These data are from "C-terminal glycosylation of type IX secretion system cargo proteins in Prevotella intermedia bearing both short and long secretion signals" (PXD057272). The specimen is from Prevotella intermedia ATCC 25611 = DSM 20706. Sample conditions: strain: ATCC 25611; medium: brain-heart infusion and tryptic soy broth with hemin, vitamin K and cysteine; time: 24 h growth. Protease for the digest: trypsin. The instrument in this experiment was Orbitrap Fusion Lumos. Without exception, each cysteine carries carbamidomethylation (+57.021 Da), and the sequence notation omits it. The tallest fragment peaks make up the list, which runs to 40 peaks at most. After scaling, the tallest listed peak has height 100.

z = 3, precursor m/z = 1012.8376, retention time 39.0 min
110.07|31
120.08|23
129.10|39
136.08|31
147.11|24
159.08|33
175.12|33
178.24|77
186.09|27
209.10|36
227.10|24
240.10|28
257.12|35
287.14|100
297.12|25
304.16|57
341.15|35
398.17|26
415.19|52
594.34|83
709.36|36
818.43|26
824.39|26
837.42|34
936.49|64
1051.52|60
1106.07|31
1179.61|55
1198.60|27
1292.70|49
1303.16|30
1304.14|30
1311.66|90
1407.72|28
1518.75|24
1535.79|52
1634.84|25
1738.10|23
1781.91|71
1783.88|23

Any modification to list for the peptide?
No.

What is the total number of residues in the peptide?
26 residues.

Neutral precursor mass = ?
Taking the proton mass 1.00728 off the m/z and then multiplying by 3 gives 3035.491 Da.

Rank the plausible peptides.
TGQQPENATNTIFVQDIKDVQDKYQR
Posterior probability: 99%
Other possibilities: none

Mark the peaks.
m/z 287.14: b3
m/z 1311.66: y22 2+
m/z 594.34: y4
m/z 1781.91: y14
m/z 936.49: y7
m/z 1051.52: y8
m/z 1179.61: y9
m/z 415.19: b4
m/z 1535.79: y12
m/z 1292.70: y10
m/z 709.36: y5
m/z 257.12: int(QQ)
m/z 341.15: int(PEN)
m/z 837.42: y6
m/z 159.08: b2
m/z 175.12: y1
m/z 1106.07: y18 2+
m/z 136.08: imm Y
m/z 1303.16: y22-NH3 2+
m/z 1407.72: y11
m/z 1198.60: y20 2+
m/z 186.09: int(GQ)
m/z 398.17: b4-NH3
m/z 1634.84: y13
m/z 1518.75: y12-NH3
m/z 227.10: int(PE)
m/z 120.08: imm F